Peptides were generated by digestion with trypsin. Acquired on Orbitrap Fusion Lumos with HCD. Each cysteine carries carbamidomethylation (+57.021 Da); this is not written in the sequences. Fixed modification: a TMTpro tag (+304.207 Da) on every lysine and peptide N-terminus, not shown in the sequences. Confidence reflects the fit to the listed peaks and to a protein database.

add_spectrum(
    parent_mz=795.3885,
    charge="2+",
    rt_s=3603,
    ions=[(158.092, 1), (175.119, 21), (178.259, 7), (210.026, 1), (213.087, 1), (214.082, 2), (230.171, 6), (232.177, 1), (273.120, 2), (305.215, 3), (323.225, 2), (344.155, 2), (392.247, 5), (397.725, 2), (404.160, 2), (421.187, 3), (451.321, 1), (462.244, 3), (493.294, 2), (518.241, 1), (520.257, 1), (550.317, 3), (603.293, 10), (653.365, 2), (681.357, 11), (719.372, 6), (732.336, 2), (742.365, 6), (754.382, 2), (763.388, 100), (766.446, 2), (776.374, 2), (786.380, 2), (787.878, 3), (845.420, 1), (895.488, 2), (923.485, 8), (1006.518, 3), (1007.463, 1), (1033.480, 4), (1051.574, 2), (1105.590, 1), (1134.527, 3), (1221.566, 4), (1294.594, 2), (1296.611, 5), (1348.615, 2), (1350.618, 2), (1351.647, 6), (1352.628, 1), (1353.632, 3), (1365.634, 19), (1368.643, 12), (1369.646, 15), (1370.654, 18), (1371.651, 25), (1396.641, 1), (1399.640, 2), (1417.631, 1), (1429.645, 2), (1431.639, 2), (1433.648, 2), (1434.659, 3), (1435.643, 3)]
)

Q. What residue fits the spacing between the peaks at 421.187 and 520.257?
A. The peaks are 99.070 apart, matching valine (V) with residue mass 99.068.

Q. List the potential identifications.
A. {"STGMIEM[+15.9949]VMDR": "high, 99%"}

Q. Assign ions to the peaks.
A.
* 175.119 = y1+
* 421.187 = y3+
* 520.257 = y4+
* 392.247 = b1+
* 493.294 = b2+
* 550.317 = b3+
* 681.357 = b4+
* 923.485 = b6+
* 158.092 = y1-NH3+
* 273.120 = y2-NH3+
* 404.160 = y3-NH3+
* 603.293 = y5-CH4SO+
* 732.336 = y6-CH4SO+
* 845.420 = y7-CH4SO+
* 1033.480 = y9-CH4SO+
* 1134.527 = y10-CH4SO+
* 1006.518 = b7-CH4SO+
* 1105.590 = b8-CH4SO+
* 653.365 = a4+
* 895.488 = a6+
* 763.388 = parent-CH4SO++
* 786.380 = parent-H2O++
* 305.215 = whole tag